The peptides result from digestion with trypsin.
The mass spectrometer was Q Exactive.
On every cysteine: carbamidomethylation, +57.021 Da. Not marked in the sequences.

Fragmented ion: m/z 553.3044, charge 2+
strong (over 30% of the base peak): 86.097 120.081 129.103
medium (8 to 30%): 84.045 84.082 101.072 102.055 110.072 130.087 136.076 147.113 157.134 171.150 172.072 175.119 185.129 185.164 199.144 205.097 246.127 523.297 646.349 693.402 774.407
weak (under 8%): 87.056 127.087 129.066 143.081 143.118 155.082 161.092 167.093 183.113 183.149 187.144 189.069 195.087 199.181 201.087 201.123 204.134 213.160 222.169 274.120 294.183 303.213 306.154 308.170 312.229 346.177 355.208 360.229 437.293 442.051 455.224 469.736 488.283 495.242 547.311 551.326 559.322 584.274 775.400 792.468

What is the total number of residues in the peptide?
Its length is 12 residues.

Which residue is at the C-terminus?
Lysine, symbol K.

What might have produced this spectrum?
{"ALFGASAGANVK": "99%"}

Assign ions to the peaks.
84.082 → imm(K-NH3)
86.097 → imm(L/I)
87.056 → imm(N)
120.081 → imm(F)
129.103 → y1-H2O
130.087 → y1-NH3
147.113 → y1
157.134 → a2
185.129 → b2
360.229 → y3
488.283 → y5
559.322 → y6
646.349 → y7
774.407 → y9
Further peaks fit a co-eluting peptide: VVLVGLPAHAK, 2+, precursor 552.35. Ions: b2 199.144, b3 312.229, y3 355.208, y5 523.297, y7 693.402, y8 792.468